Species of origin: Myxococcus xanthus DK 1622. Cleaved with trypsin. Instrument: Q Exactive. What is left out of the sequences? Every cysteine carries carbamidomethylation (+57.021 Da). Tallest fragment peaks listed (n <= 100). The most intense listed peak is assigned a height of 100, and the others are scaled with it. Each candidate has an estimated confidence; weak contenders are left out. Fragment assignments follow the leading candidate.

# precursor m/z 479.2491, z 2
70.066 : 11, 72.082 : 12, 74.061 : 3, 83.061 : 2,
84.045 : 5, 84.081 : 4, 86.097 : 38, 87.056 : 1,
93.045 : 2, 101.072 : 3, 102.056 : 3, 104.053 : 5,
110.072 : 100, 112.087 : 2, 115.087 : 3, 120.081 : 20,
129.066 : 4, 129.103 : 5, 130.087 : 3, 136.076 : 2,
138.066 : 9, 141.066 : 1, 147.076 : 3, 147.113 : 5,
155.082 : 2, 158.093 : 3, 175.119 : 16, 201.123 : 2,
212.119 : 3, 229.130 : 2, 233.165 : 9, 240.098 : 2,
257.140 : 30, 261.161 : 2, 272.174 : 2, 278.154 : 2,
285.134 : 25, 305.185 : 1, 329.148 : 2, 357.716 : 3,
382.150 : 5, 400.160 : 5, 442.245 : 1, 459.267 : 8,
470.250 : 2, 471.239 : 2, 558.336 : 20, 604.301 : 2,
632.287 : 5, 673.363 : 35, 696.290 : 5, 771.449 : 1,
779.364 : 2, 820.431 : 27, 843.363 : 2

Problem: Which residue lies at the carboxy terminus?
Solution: It is arginine (R).

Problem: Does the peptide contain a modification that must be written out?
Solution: No reportable modification.

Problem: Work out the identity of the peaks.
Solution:
y1 175.119
y5 459.267
y6 558.336
y7 673.363
y8 820.431
b2 285.134
b3 400.160
y1-NH3 158.093
y2-NH3 229.130
y5-NH3 442.245
b3-H2O 382.150
a2 257.140
DVGG internal 329.148
V immonium 72.082
H immonium 110.072
R-NH3 immonium 112.087
F immonium 120.081

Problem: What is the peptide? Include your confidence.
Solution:
* HFDVGGVAR (very strong, 99%)

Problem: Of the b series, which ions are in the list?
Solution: b2 and b3.